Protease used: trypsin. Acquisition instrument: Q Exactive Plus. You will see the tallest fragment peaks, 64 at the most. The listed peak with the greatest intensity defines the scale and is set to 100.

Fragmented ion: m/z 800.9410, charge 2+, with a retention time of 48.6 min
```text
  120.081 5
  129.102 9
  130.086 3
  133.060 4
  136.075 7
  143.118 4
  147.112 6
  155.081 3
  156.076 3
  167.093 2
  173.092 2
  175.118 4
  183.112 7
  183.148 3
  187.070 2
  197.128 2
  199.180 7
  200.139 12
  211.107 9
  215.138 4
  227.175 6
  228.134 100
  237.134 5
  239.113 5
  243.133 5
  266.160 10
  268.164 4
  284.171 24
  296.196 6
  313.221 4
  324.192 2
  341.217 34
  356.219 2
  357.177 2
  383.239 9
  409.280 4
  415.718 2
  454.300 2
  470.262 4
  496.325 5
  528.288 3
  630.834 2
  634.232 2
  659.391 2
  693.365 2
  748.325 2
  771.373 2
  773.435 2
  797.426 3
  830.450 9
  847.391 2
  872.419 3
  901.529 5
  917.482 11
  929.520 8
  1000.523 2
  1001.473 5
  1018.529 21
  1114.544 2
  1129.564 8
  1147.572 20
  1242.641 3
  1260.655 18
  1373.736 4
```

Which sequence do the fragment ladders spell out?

The precursor ion at m/z 800.9410 carries charge 2+, so its neutral mass is 1599.867 Da.

The y series goes from the C-terminus, and its starting value is water plus a proton (19.018):
y1 147.112: +128.094 = K
y2 284.171: +137.059 = H
y3 383.239: +99.068 = V
y4 496.325: +113.086 = L/I
y5 659.391: +163.066 = Y
y6 773.435: +114.044 = N
y7 830.450: +57.015 = G
y8 917.482: +87.032 = S
y9 1018.529: +101.047 = T
y10 1147.572: +129.043 = E
y11 1260.655: +113.083 = L/I
y12 1373.736: +113.081 = L/I
Gap between the last y ion and the whole peptide (MH+): 227.14 = possibly A + R, or L/I + N, or Q + V

b ladder (N-terminus first), start = proton (1.007):
b2 228.134: +227.127 = possibly A + R, or L/I + N, or Q + V
b3 341.217: +113.083 = L/I
b4 454.300: +113.083 = L/I

Putting the steps together: [227.127 Da]LLETSGNYLVHK. This is not a full sequence. L = Leu or Ile.

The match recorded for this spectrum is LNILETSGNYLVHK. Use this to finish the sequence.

227.127: LN, 227.127 by calculation
The whole peptide comes to 1599.862 Da, against 1599.867 measured.

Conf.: confident, 99%
Explained peaks: {"y1-H2O": 129.102, "y1-NH3": 130.086, "imm Y": 136.075, "y1": 147.112, "IL-CO internal": 199.180, "a2": 200.139, "b2-NH3": 211.107, "LE-CO internal": 215.138, "IL internal": 227.175, "b2": 228.134, "VH internal": 237.134, "LE internal": 243.133, "y2-H2O": 266.160, "y2": 284.171, "a3": 313.221, "b3-NH3": 324.192, "b3": 341.217, "ILE internal": 356.219, "y3": 383.239, "b4": 454.300, "NILE internal": 470.262, "y4": 496.325, "y11^2+": 630.834, "y5": 659.391, "y6": 773.435, "y7": 830.450, "y8": 917.482, "y9-H2O": 1000.523, "y9": 1018.529, "y10-H2O": 1129.564, "y10": 1147.572, "y11-H2O": 1242.641, "y11": 1260.655, "y12": 1373.736}